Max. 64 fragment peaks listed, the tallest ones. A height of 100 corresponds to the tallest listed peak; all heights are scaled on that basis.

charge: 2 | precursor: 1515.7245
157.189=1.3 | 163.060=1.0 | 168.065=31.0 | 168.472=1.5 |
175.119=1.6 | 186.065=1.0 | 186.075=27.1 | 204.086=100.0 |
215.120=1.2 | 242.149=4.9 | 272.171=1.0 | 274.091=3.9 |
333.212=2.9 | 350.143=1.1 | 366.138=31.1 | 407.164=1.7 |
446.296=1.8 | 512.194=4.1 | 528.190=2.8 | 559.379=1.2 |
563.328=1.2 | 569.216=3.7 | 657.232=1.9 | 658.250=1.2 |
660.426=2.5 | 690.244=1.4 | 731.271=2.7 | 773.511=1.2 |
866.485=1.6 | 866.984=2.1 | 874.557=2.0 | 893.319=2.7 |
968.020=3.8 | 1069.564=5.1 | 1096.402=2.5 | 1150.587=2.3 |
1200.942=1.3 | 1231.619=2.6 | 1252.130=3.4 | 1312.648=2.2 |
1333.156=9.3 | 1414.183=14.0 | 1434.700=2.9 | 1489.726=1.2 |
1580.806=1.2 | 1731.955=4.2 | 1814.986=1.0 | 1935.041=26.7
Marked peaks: {"HexNAc": 204.086, "HexHexNAc": 366.138, "HexNAc-2H2O": 168.065, "HexNAc-H2O": 186.075, "Y1": 1935.041, "Y2(2+)": 1069.564, "b_2": 242.149, "Y0": 1731.955, "Y1(2+)": 968.020, "y_3": 333.212, "Hex2HexNAc": 528.190, "Y4(2+)": 1231.619, "y_6": 660.426, "Y3(2+)": 1150.587, "Y5(2+)": 1312.648, "Y0(2+) iso1": 866.984, "y_8": 874.557, "y_4": 446.296, "Y0(2+)": 866.485, "y_5": 559.379, "y_7": 773.511}
Suggested sequence: LQLSNGNMTLTLLSVK plus an N-glycan near 1298 Da; its composition is open - high

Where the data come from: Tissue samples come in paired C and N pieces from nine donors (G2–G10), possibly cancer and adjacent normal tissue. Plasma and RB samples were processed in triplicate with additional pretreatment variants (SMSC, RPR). Enzyme: trypsin. Fragmentation was done with HCD.